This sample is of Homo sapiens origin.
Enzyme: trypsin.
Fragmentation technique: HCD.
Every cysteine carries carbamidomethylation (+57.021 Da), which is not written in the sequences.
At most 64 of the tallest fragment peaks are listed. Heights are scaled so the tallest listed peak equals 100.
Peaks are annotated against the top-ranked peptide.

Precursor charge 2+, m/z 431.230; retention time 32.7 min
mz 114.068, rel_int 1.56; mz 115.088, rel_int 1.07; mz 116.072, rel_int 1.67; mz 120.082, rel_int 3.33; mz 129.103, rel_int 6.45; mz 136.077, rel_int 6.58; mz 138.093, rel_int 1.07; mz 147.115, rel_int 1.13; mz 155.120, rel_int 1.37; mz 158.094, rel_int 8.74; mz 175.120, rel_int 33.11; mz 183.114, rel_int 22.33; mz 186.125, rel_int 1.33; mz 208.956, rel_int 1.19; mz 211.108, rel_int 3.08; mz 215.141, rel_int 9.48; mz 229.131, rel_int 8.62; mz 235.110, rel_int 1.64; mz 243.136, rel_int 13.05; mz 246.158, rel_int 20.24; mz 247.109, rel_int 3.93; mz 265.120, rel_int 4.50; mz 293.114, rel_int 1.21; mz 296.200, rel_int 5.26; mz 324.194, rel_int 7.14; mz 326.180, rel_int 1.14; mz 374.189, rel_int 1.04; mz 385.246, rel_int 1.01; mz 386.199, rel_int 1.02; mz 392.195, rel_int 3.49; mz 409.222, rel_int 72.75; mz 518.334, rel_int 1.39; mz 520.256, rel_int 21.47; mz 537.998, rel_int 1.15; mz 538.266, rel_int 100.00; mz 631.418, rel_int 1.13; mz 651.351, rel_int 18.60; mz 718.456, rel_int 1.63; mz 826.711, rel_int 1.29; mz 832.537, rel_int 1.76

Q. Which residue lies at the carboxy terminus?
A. It is arginine (R).

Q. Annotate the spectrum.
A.
136.077,Y immonium
158.094,y1-NH3
175.120,y1
183.114,a2
211.108,b2
215.141,internal IE-CO
229.131,y2-NH3
235.110,internal YA
243.136,internal IE
246.158,y2
265.120,internal EY-CO
293.114,internal EY
296.200,a3
324.194,b3
326.180,y5(2+)
392.195,y3-NH3
409.222,y3
520.256,y4-H2O
538.266,y4
651.351,y5

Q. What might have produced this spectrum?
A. [Gln->pyro-Glu]-QVIEYAR
Certainty: 99%